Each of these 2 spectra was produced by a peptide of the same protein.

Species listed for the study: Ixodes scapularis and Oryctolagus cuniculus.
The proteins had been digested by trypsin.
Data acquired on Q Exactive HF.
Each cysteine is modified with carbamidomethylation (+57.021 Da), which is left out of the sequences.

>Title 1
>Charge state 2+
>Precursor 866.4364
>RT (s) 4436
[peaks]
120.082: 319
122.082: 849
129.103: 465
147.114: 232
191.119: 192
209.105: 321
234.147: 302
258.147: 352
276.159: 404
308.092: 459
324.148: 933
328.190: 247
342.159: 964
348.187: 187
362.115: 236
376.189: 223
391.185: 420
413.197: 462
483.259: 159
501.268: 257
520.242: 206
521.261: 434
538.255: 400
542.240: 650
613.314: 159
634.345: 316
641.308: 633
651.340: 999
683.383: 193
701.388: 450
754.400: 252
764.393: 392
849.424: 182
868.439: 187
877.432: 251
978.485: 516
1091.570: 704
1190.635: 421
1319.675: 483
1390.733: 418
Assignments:
- y1 +K, 147.114
- y2 +S, 234.147
- y5 +GTE, 521.261
- y6 +L, 634.345
- y8 +NE, 877.432
- y9 +T, 978.485
- y10 +I, 1091.570
- y11 +V, 1190.635
- y12 +E, 1319.675
- y14++ +HA, 764.393
- b3 +GFH, 342.159
- b4 +A, 413.197
- b5 +E, 542.240
- b6 +V, 641.308
- b7 +I, 754.400
- y1-H2O, 129.103
- y12-H2O++, 651.340
- b3-H2O, 324.148
- a6, 613.314
- int(HA), 209.105
- immonium F, 120.082
Likeliest peptide: GFHAEVITNELGTESK, probability 99%

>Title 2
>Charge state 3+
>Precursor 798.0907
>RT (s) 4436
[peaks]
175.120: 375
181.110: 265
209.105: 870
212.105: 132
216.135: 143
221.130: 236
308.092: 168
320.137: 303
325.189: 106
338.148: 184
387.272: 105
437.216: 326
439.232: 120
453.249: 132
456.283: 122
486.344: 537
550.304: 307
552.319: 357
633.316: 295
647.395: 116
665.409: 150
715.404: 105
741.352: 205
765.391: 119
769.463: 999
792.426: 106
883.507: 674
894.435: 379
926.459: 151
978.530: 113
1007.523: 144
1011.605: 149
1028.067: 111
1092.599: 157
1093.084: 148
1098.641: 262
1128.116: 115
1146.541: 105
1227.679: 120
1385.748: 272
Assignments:
- y1 +R, 175.120
- y3 +VI, 387.272
- y4 +V, 486.344
- y7 +PAD, 769.463
- y8 +N, 883.507
- y9 +K, 1011.605
- y10 +S, 1098.641
- y11 +E, 1227.679
- y13 +GT, 1385.748
- y18++, 978.530
- y19++ +V, 1028.067
- y20++ +E, 1092.599
- y21++ +A, 1128.116
- b2 +HA, 209.105
- b3 +E, 338.148
- b4 +V, 437.216
- b5 +I, 550.304
- b7 +TN, 765.391
- b8 +E, 894.435
- b9 +L, 1007.523
- b3-H2O, 320.137
- a2, 181.110
- precursor-NH3+++, 792.426
- int(NP), 212.105
- int(SK), 216.135
Likeliest peptide: HAEVITNELGTESKNPADVVIR, probability 99%

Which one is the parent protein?
Cuticular protein, putative (IscW_ISCW008454, B7PRE4, Ixodes scapularis).

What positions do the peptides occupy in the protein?
GFHAEVITNELGTESK (79-94), HAEVITNELGTESKNPADVVIR (81-102).

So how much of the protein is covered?
Coverage = 24/122 residues = 20%.